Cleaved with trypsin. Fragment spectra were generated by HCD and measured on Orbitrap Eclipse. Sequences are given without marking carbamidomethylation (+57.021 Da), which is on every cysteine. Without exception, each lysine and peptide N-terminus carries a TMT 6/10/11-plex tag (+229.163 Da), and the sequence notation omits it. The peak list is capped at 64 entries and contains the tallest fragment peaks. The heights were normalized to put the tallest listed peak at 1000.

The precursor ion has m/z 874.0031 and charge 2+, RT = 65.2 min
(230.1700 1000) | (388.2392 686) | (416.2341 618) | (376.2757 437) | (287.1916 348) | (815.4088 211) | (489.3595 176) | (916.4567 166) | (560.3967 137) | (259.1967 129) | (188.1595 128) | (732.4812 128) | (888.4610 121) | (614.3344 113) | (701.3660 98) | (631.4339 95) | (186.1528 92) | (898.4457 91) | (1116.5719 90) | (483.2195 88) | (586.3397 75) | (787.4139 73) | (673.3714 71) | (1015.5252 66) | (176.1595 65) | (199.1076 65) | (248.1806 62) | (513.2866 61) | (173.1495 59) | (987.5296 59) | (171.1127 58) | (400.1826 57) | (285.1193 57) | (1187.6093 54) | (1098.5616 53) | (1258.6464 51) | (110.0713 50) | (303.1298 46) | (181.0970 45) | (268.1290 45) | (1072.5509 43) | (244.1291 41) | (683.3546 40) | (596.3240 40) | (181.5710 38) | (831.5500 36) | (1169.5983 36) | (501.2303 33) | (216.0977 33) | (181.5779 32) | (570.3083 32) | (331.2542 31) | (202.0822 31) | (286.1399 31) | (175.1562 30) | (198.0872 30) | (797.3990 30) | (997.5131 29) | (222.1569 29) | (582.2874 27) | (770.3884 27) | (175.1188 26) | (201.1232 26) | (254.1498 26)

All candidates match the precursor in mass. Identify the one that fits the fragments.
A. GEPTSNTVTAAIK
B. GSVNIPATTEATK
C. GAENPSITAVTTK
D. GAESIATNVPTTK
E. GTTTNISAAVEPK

It is A, GEPTSNTVTAAIK. Counting the matched b and y ions gives 17 for A, 2 for B, 2 for C, 2 for D and 3 for E.

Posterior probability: 0.99
Interpreted peaks:
- y1, 376.2757
- y2, 489.3595
- y3, 560.3967
- y4, 631.4339
- y5, 732.4812
- y6, 831.5500
- b1, 287.1916
- b2, 416.2341
- b3, 513.2866
- b4, 614.3344
- b5, 701.3660
- b6, 815.4088
- b7, 916.4567
- b8, 1015.5252
- b9, 1116.5719
- b10, 1187.6093
- b11, 1258.6464
- b4-H2O, 596.3240
- b5-H2O, 683.3546
- b6-H2O, 797.3990
- b7-H2O, 898.4457
- b8-H2O, 997.5131
- b9-H2O, 1098.5616
- b10-H2O, 1169.5983
- a1, 259.1967
- a2, 388.2392
- a4, 586.3397
- a5, 673.3714
- a6, 787.4139
- a7, 888.4610
- a8, 987.5296
- internal PT-CO, 171.1127
- internal PT-H2O, 181.0970
- internal NT-H2O, 198.0872
- internal PT, 199.1076
- internal TV, 201.1232
- internal SN, 202.0822
- internal NT, 216.0977
- internal TAA, 244.1291
- internal PTS-H2O, 268.1290
- internal TSN-H2O, 285.1193
- internal PTS, 286.1399
- internal TSN, 303.1298
- internal PTSN, 400.1826
- internal PTSNT, 501.2303
- intact tag, 230.1700